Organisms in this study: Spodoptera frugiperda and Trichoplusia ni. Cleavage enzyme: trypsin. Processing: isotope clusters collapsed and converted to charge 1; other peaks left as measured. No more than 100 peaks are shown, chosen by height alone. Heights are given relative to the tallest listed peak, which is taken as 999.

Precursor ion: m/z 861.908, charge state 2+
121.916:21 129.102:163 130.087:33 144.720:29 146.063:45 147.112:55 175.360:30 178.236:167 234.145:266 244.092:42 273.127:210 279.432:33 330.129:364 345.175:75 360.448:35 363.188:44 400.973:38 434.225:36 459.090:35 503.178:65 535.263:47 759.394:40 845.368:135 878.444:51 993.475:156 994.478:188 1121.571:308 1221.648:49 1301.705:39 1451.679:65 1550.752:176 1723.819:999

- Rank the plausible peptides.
  [Acetyl]-MVDDVKDITETAESK
How sure: 0.99
Other contenders: none close

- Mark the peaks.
  * 129.10 = y_1-H2O
* 130.09 = y_1-NH3
* 146.06 = a_1
* 147.11 = y_1
* 234.15 = y_2
* 273.13 = b_2
* 330.13 = int(VDD)
* 345.18 = y_3-H2O
* 363.19 = y_3
* 434.23 = y_4
* 503.18 = b_4
* 535.26 = y_5
* 845.37 = b_7
* 878.44 = y_8
* 993.48 = y_9
* 994.48 = y_9 isotope
* 1121.57 = y_10